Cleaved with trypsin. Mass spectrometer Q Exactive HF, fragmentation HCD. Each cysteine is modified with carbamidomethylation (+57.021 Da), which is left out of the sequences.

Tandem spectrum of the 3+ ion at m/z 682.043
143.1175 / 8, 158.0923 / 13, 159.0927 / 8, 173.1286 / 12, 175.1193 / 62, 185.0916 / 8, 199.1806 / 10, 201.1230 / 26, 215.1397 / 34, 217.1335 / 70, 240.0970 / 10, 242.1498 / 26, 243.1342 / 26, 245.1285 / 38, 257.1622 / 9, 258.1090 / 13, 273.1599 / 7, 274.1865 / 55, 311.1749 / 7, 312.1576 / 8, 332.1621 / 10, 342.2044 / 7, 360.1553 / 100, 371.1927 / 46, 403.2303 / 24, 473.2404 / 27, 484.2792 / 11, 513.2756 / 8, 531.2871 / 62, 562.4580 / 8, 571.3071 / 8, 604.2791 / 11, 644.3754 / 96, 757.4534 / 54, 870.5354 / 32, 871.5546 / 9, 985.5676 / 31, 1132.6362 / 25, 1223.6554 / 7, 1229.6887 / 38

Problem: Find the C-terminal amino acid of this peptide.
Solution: Arginine, R.

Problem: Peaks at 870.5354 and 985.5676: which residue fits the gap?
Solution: The spacing comes out at 115.0322. That corresponds to aspartate (D), residue mass 115.0269.

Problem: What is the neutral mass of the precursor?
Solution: Mass (neutral) 2043.107 Da, computed as (m/z − 1.00728) × 3.

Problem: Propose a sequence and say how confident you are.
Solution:
  IEQLSPFPFDLLLQEVR 99%

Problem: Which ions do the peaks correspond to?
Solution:
158.0923 y(1)-NH3
173.1286 int LS-CO
175.1193 y(1)
185.0916 int SP
201.1230 int LS
215.1397 a(2)
217.1335 int PF-CO
240.0970 int EQ-H2O
242.1498 int QL
243.1342 b(2)
245.1285 int PF
257.1622 y(2)-NH3
258.1090 int EQ
274.1865 y(2)
332.1621 int SPF
342.2044 int DLL
360.1553 int PFD
371.1927 b(3)
403.2303 y(3)
473.2404 int PFDL
484.2792 b(4)
513.2756 y(4)-H2O
531.2871 y(4)
571.3071 b(5)
604.2791 int PFPFD
644.3754 y(5)
757.4534 y(6)
870.5354 y(7)
985.5676 y(8)
1132.6362 y(9)
1229.6887 y(10)

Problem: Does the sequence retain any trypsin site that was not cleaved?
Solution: None.